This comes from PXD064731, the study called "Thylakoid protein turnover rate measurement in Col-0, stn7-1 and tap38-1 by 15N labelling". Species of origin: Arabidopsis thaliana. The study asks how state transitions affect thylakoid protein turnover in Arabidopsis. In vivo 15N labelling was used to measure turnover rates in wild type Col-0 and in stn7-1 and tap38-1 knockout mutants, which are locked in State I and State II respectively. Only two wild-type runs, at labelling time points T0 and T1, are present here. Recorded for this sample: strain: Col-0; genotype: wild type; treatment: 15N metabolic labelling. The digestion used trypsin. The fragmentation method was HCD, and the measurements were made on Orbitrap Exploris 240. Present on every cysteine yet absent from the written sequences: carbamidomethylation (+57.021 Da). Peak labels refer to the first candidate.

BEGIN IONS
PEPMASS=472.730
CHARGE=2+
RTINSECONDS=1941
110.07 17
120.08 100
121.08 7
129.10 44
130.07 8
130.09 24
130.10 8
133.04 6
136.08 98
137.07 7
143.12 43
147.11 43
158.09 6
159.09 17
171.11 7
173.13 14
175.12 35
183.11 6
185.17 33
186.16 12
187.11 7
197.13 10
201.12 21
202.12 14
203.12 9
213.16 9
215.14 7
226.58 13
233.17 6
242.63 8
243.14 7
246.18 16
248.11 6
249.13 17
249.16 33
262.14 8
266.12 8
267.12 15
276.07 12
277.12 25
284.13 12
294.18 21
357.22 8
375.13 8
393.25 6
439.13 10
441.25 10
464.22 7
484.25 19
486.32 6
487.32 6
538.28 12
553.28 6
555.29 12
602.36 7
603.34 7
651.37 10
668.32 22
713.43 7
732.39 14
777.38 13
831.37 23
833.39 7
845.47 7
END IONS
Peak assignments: 120.08 = imm(F); 129.10 = y1-18; 130.09 = y1-17; 133.04 = imm(C(cam)); 136.08 = imm(Y); 147.11 = y1; 249.16 = a2; 294.18 = y2; 375.13 = DCV internal; 393.25 = y3; 439.13 = YDC internal; 464.22 = parent-17^2; 553.28 = y4; 668.32 = y5; 831.37 = y6
Possible identities:
  LYDCVFK (0.99)
Molecular formula: C44H65N9O12S | Matched intensity: 43% | Cleavages seen: 6 of 6 | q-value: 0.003